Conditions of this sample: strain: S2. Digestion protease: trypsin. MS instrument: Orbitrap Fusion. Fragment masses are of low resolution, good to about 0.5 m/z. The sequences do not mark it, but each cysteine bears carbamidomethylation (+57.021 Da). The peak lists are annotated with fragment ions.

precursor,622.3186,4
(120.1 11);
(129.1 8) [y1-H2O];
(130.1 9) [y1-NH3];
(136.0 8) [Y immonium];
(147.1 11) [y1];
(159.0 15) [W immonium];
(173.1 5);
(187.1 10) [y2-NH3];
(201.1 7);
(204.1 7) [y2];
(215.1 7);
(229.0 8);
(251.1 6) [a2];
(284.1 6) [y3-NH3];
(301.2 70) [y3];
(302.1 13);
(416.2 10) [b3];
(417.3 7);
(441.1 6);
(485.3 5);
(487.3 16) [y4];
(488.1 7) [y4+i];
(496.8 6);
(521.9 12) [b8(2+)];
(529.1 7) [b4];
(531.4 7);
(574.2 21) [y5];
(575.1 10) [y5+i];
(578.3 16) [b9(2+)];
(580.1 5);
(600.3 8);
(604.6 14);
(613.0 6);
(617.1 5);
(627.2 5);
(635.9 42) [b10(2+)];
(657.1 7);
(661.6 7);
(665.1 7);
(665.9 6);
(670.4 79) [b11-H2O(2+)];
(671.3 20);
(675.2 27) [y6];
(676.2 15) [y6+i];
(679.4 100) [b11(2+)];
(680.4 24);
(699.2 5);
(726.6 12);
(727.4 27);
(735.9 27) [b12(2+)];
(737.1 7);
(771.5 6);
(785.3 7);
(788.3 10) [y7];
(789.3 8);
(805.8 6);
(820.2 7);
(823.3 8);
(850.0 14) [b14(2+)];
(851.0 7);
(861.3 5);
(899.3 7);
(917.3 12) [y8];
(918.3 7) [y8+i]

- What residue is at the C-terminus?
  Lysine [K].

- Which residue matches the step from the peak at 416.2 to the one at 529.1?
  The spacing of 112.9 matches leucine or isoleucine (L/I), whose residue mass is 113.1.

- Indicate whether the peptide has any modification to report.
  No modifications to list.

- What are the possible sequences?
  {"DYHLLREDLDSLVELTSWPGK": "99%"}

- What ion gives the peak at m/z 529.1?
  The m/z 529.1 peak is b4, meaning the first 4 residues (DYHL), charge 1+.

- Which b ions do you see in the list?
  b3, b4, b8, b9, b10, b11, b12 and b14.

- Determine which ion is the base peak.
  The annotation at m/z 679.4 is b11(2+), which stands for the first 11 residues (DYHLLREDLDS), charge 2+.